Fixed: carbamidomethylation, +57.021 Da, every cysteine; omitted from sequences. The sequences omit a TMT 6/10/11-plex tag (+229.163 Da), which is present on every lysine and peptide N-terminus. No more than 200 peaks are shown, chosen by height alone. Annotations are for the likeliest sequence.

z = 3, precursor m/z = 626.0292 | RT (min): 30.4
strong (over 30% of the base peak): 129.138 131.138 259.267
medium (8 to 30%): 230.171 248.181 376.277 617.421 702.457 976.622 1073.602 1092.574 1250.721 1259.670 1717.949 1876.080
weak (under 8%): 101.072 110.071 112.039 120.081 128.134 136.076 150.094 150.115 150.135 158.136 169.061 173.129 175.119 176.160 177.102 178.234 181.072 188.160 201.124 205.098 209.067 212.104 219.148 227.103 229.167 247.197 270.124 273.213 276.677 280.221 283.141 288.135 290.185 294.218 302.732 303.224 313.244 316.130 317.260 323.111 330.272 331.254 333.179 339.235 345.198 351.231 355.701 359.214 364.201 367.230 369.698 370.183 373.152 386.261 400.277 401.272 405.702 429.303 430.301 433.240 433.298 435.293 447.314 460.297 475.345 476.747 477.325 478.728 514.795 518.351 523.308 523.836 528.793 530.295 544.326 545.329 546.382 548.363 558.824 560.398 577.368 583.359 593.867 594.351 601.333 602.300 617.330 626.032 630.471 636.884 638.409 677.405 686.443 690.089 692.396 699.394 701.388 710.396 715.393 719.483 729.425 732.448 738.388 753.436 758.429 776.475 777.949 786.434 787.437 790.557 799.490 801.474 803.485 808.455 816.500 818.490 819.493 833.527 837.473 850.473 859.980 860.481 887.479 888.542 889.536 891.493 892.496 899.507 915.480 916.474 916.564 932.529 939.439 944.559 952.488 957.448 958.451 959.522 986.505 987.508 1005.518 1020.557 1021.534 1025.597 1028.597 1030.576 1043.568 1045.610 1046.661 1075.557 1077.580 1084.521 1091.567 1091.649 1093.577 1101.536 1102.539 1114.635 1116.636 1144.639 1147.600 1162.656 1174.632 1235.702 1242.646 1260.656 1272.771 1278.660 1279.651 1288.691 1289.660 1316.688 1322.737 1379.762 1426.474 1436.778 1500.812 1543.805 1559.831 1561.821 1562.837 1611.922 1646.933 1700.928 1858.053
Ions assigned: 376.277 -> y1 +K; 447.314 -> y2 +A; 560.398 -> y3 +L; 617.421 -> y4 +G; 732.448 -> y5 +D; 803.485 -> y6 +A; 932.529 -> y7 +E; 1174.632 -> y9 +NQ; 1289.660 -> y10 +D; 294.218 -> b1^2 +K; 702.457 -> b2 +D; 816.500 -> b3 +N; 944.559 -> b4 +Q; 1073.602 -> b5 +E; 1144.639 -> b6 +A; 1259.670 -> b7 +D; 1316.688 -> b8 +G; 715.393 -> b9^2 +L; 1500.812 -> b10 +A; 429.303 -> y2-18; 1043.568 -> y8-17; 528.793 -> b5-17^2; 1242.646 -> b7-17; 916.564 -> a4; 1045.610 -> a5; 1288.691 -> a8; 626.032 -> prec^3; 1876.080 -> prec; 101.072 -> immonium Q; 230.171 -> tag ion; 128.134 -> reporter; 129.138 -> reporter; 131.138 -> reporter
Best match: KDNQEADGLAK 99%
Modified residues: only the fixed ones
Elemental formula: C72[13C]12H141N18[15N]3O26
Monoisotopic mass: 1875.0670 Da
Error: -0.7 ppm
Share of listed intensity explained: 39%
Protein: Uncharacterized protein YpeP (ypeP, P54164)
Residues: 193-203
Organism: Bacillus subtilis
Observed mass: 1875.066 Da
Residues the ladder does not order: none

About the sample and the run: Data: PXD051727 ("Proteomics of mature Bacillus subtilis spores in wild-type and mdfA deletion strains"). The analysed material came from Bacillus subtilis PY79. Experimental condition: strain: PY79; material: mature spores; extract: high pH reversed-phase peptide fraction; fraction: 3. Protease for the digest: trypsin. MS/MS acquired on Orbitrap Fusion.